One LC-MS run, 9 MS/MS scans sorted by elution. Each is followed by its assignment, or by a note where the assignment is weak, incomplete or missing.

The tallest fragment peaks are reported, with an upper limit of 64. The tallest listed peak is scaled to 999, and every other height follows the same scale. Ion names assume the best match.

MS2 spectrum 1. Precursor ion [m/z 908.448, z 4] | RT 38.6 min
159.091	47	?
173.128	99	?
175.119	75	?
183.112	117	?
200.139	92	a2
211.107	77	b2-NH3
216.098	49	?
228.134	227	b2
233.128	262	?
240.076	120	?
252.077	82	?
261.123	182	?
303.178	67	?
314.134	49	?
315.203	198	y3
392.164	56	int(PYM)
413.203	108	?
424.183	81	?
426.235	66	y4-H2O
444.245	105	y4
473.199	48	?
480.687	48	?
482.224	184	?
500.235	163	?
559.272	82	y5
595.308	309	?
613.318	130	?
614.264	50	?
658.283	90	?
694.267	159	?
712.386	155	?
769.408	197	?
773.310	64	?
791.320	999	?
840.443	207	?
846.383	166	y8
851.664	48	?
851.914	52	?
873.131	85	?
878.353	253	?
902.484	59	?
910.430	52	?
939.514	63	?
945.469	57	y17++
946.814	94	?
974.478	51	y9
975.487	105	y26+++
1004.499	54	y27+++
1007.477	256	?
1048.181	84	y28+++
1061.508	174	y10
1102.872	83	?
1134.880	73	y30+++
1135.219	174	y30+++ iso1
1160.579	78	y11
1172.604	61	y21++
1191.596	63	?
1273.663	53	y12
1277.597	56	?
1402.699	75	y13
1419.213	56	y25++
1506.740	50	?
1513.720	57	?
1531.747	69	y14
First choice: INPYMSSPC(+57.02)HVEVILTEKEELVSKATDDEPAK with an M+1 precursor
Confidence: 99%
Alternative assignments: none close

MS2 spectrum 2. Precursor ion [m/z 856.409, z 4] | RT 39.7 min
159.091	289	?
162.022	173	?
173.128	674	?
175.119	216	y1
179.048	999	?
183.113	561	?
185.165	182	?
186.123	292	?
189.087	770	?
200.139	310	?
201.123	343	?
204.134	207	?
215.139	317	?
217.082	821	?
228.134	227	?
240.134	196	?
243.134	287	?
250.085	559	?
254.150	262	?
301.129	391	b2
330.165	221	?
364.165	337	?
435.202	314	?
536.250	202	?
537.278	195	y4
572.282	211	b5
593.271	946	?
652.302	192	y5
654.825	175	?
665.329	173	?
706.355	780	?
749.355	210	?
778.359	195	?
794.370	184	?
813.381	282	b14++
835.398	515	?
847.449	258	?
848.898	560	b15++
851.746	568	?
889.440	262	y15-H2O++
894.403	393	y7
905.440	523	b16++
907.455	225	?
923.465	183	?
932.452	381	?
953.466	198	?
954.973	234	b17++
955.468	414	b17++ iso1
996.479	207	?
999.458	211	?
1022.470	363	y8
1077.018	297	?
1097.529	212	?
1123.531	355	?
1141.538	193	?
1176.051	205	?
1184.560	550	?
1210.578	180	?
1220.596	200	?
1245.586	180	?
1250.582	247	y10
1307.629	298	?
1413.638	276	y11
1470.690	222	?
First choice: YHSLAPM(+15.99)YYRGAQAAIVVYDIQNQDSFQR with an M+2 precursor
Confidence: 90%
Alternative assignments: none close

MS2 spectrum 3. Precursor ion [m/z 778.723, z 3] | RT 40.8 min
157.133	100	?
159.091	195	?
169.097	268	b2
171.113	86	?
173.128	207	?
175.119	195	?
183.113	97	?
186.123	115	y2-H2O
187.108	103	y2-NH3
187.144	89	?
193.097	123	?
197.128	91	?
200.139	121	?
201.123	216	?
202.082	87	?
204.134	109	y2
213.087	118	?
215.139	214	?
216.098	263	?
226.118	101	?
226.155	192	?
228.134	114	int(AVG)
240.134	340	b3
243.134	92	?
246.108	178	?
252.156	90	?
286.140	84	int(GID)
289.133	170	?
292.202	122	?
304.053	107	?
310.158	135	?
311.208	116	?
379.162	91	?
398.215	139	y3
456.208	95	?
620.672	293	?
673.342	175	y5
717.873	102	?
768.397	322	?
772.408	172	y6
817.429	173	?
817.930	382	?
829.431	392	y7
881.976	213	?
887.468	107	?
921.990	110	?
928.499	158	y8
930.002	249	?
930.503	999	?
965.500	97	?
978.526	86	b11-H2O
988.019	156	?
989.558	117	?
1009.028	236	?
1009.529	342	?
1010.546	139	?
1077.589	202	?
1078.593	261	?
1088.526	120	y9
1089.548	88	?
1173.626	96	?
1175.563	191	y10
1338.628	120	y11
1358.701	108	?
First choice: APAVGIDLGTTYSC(+57.02)VGVFQH(+57.02)GK
Confidence: 65%
Alternative assignments: APAVGIDLGTTYSC(+57.02)VGVFQHGK(+57.02) - 10%; anything else - 25%

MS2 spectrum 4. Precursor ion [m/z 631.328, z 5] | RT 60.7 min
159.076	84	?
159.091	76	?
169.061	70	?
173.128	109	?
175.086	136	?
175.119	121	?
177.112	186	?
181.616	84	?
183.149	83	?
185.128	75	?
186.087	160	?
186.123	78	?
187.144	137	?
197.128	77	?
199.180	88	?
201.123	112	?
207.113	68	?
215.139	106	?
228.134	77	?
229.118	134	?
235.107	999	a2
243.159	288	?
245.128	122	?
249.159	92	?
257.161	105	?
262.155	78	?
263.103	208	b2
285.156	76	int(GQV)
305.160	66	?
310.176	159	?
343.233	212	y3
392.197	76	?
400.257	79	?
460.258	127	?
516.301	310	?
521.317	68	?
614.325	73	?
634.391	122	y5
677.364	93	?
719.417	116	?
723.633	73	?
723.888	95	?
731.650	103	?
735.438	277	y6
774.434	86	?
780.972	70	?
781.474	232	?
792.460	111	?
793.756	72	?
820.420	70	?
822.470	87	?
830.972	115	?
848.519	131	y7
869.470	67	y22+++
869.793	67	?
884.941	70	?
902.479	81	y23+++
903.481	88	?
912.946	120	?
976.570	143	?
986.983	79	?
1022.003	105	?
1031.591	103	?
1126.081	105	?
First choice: DFGQVEVKPEMIGH(+57.02)YLGEFALTYKPVK
Confidence: 15%
Alternative assignments: DFGQVEVK(+57.02)PEMIGHYLGEFALTYKPVK - 10%; anything else - 75%

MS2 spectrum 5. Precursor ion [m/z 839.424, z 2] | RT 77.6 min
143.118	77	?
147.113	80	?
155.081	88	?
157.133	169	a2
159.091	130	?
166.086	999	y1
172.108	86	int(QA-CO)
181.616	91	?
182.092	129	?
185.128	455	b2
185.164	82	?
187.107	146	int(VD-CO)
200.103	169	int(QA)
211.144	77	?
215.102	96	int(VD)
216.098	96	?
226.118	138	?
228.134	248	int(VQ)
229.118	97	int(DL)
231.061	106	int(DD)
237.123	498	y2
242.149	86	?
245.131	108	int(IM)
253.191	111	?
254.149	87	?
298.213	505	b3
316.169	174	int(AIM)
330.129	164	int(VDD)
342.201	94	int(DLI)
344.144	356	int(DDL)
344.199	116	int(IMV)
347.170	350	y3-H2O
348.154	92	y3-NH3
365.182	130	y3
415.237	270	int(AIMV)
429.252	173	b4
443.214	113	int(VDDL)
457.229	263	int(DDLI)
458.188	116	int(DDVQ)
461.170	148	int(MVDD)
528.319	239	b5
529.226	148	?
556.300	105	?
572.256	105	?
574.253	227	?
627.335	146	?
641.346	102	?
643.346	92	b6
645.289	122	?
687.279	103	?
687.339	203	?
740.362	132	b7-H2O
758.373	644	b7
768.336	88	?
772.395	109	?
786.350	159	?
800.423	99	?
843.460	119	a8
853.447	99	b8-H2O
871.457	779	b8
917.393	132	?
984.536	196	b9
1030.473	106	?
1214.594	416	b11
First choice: IAIMVDDLIDDVQAF
Confidence: 99%
Alternative assignments: none close

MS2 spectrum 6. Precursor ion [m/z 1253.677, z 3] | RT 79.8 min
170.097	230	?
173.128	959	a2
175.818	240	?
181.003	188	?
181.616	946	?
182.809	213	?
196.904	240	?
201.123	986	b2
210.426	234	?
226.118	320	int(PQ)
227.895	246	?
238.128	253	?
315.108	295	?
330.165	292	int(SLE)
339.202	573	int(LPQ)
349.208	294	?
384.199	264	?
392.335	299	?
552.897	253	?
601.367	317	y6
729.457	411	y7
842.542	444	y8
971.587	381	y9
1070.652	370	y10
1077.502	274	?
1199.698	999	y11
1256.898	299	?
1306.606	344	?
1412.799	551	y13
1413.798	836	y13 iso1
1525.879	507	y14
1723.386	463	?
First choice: TVLPQLNGLKC(+57.02)TFDSLETSQINVEVELKNLAGVK with an M+1 precursor
Confidence: 55%
Alternative assignments: TVLPQLN(+0.98)GLKC(+57.02)TFDSLETSQINVEVELKNLAGVK - 30%; anything else - 15%

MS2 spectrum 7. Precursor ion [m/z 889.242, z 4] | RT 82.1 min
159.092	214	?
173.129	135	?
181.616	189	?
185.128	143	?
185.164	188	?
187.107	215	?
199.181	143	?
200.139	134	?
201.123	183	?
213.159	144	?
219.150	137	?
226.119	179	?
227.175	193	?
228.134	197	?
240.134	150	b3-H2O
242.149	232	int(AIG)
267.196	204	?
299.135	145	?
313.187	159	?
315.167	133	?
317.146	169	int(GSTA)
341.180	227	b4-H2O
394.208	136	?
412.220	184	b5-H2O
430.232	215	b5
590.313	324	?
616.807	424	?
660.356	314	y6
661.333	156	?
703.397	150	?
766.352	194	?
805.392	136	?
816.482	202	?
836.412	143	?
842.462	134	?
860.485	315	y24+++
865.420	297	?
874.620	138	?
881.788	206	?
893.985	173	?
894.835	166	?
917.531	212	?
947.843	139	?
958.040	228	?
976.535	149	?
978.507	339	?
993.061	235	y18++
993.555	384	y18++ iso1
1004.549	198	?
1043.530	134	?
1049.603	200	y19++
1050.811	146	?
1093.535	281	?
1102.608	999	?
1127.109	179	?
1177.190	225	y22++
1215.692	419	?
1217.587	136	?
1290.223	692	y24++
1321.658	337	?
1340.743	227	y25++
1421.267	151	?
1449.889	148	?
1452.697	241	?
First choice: LGSTAIGIC(+57.02)TPEGVVLAVEKRITSPLMVPSTVEK with an M+1 precursor
Confidence: 60%
Alternative assignments: anything else - 40%

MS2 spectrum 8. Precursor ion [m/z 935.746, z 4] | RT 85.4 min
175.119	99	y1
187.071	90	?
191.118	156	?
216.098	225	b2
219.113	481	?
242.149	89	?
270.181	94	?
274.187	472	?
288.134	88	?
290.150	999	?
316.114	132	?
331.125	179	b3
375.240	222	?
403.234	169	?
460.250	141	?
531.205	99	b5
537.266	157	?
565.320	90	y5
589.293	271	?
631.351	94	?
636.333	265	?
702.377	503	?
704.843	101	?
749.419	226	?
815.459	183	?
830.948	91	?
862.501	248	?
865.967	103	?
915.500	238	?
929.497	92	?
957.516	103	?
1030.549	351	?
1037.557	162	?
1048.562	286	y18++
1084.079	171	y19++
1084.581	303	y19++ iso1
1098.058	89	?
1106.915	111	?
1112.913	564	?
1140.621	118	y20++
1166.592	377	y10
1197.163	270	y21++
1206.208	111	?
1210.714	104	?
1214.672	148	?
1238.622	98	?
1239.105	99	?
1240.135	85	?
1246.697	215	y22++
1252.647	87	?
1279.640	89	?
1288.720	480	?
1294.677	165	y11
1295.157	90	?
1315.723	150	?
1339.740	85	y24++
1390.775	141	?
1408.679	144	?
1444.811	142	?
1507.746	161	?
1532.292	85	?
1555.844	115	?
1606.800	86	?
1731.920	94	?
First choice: SQDAEVGDGTTSVVLLAGEFLKQVKPFVEEGVHPR with an M+1 precursor
Confidence: 90%
Alternative assignments: none close
Likely also present: AFAIPPNIDVLLC(+57.02)EQEVVATDKTAINTILEADVR/4 at m/z 935.50, with 219.113 b2; 274.187 y2; 290.150 b3; 403.234 b4; 460.250 y4; 589.293 y5; 702.377 y6; 815.459 y7; 1030.549 y9; 1214.672 y11; 1315.723 y12

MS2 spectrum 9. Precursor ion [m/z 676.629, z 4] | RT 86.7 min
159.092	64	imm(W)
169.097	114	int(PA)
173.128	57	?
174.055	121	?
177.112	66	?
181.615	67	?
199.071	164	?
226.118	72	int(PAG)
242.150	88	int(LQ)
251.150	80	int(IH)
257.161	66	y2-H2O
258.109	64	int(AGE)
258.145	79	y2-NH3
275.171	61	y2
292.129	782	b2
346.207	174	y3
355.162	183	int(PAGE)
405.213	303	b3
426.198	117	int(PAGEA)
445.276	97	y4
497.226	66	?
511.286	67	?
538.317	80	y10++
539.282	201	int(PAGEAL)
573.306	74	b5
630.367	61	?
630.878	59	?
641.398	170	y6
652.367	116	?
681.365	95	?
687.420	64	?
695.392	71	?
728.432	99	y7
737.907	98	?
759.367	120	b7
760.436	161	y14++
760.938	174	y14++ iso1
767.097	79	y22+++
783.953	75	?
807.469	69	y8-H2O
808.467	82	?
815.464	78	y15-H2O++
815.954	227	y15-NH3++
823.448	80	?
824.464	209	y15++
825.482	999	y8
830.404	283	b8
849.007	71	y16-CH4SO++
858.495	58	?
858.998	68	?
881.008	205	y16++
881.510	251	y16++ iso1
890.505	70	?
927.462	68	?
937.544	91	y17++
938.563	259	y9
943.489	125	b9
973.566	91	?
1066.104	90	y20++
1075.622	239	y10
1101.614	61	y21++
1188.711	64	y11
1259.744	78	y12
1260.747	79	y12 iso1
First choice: TW(+3.99)LPAGEALLQM(+15.99)IAIHLPSPVVAQK
Confidence: 90%
Alternative assignments: none close

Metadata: Organism of origin: Drosophila melanogaster. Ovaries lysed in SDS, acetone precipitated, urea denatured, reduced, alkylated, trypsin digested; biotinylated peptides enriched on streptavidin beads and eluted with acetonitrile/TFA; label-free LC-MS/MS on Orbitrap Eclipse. Sample details: material: ovary; genotype: transgenic Zucchini-TurboID; treatment: bait: Zucchini-TurboID; extract: streptavidin-enriched biotinylated peptides. Peptides were produced with trypsin as the protease. Data were collected with HCD fragmentation on Orbitrap Eclipse.